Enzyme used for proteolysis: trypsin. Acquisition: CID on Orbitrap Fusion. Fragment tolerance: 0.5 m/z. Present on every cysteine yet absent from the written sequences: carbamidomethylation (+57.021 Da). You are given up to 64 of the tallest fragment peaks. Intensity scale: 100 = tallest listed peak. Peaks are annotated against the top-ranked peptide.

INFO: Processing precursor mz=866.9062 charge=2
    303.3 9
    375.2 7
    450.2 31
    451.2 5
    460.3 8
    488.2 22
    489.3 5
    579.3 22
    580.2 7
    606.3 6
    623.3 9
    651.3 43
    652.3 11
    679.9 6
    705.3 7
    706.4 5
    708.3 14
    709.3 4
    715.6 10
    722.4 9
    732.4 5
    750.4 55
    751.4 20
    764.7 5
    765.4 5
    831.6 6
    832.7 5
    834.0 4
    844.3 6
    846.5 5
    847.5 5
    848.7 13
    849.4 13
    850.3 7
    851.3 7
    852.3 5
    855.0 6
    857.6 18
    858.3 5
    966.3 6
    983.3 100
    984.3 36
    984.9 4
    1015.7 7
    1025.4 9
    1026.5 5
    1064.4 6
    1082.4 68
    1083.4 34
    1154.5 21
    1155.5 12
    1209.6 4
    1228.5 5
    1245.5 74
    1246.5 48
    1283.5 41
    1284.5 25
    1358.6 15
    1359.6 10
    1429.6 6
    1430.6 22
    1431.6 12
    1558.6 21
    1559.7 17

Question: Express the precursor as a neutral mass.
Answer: A neutral mass of 1731.798 Da follows from (m/z − 1.00728) × 2.

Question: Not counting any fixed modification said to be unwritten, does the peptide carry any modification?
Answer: Negative.

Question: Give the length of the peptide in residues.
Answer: Length: 14 residues.

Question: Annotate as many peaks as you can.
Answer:
y2: 303.3
b4: 375.2
y3: 450.2
y3 13C: 451.2
a5: 460.3
b5: 488.2
b5 13C: 489.3
y4: 579.3
y4 13C: 580.2
a6 or y9 2+: 623.3
b6: 651.3
b6 13C: 652.3
y10 2+: 679.9
y5: 708.3
y5 13C: 709.3
y11 2+: 715.6
a7: 722.4
b7-H2O: 732.4
b7: 750.4
b7 13C: 751.4
y7-NH3: 966.3
y7: 983.3
y7 13C: 984.3
b9: 1025.4
b9 13C: 1026.5
y8-H2O: 1064.4
y8: 1082.4
y8 13C: 1083.4
b10: 1154.5
b10 13C: 1155.5
y9-NH3: 1228.5
y9: 1245.5
y9 13C: 1246.5
b11: 1283.5
b11 13C: 1284.5
y10: 1358.6
y10 13C: 1359.6
y11: 1429.6
b12: 1430.6
b12 13C: 1431.6
b13: 1558.6
b13 13C: 1559.7

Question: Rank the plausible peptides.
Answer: GFVALYVDCEEFQR (prob. 0.99)

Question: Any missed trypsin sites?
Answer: No missed sites.

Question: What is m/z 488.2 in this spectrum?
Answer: m/z 488.2 is labelled b5, which refers to the first 5 residues (GFVAL), charge 1+.

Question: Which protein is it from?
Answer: Collagen alpha-1(XVIII) chain (COL18A1, P39060), residues 587 to 600.

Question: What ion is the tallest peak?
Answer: m/z 983.3: y7, the last 7 residues (DCEEFQR), charge 1+.